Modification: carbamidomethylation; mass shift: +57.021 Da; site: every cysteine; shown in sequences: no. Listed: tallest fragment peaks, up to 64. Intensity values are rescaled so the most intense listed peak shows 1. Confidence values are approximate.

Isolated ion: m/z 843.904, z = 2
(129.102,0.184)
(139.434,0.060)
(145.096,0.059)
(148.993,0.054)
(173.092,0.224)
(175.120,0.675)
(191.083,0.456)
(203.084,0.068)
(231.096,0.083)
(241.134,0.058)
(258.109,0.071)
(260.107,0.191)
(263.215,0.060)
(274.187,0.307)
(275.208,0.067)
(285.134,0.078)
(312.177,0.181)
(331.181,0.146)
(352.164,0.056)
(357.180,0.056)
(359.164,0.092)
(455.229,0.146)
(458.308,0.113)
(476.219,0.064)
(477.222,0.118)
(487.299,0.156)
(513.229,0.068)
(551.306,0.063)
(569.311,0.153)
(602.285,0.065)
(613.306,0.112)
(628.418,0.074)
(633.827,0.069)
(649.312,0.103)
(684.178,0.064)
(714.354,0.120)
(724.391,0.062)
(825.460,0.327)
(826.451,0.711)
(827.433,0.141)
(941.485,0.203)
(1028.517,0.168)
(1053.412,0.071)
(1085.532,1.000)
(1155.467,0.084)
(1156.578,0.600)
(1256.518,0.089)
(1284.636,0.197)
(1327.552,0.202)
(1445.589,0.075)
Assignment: TATEQAGSGGLTATEHR
Certainty: 0.99
Backbone bonds with an ion: 11 of 16; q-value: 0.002
Assignments:
175.12  y1
312.18  y2
613.31  y5
714.35  y6
827.43  y7
941.49  y9
1028.52  y10
1085.53  y11
1156.58  y12
1284.64  y13
173.09  b2
602.29  b6
513.23  b5-H2O
145.10  a2
231.10  TE internal
258.11  EQ internal

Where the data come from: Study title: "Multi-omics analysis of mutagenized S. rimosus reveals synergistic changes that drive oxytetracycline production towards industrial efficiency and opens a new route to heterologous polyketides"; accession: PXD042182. Sampled organism(s): Streptomyces rimosus subsp. rimosus. The sample was digested using trypsin. Data acquired on Q Exactive HF. Fragments with a clear isotope pattern were recalculated as singly charged ions.